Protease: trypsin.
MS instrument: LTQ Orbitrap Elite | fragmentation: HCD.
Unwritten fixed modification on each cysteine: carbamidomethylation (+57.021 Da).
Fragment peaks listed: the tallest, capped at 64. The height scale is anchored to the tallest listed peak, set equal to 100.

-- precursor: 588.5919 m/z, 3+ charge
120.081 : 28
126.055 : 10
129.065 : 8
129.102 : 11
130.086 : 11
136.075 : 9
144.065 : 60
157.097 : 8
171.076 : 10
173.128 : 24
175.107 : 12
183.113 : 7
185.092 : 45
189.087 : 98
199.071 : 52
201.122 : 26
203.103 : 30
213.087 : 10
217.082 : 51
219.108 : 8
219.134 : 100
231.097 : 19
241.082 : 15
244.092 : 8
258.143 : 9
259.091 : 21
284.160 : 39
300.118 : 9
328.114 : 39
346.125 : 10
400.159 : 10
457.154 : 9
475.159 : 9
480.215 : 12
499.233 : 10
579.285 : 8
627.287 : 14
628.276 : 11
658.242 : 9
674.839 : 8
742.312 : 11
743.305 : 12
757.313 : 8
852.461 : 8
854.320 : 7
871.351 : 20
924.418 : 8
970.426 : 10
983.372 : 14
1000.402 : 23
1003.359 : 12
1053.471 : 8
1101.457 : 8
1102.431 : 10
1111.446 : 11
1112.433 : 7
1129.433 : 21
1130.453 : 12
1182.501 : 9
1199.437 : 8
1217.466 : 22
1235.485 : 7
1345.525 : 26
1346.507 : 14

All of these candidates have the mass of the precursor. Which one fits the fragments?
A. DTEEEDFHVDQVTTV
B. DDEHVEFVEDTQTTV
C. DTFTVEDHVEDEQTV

Answer: A (DTEEEDFHVDQVTTV). Matched fragment ions of the b and y series: 8 for A, 1 for B and 2 for C.

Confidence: 99%
Annotation:
| m/z | ion |
|---|---|
| 219.134 | y2 |
| 217.082 | b2 |
| 346.125 | b3 |
| 475.159 | b4 |
| 1003.359 | b8 |
| 1102.431 | b9 |
| 1217.466 | b10 |
| 1345.525 | b11 |
| 201.122 | y2-H2O |
| 199.071 | b2-H2O |
| 328.114 | b3-H2O |
| 457.154 | b4-H2O |
| 1199.437 | b10-H2O |
| 189.087 | a2 |
| 175.107 | int. TT-CO |
| 185.092 | int. TT-H2O |
| 203.103 | int. TT |
| 213.087 | int. TE-H2O |
| 231.097 | int. TE |
| 241.082 | int. EE-H2O |
| 244.092 | int. DQ |
| 259.091 | int. EE |
| 400.159 | int. DFH |
| 499.233 | int. DFHV |
| 120.081 | Imm-F |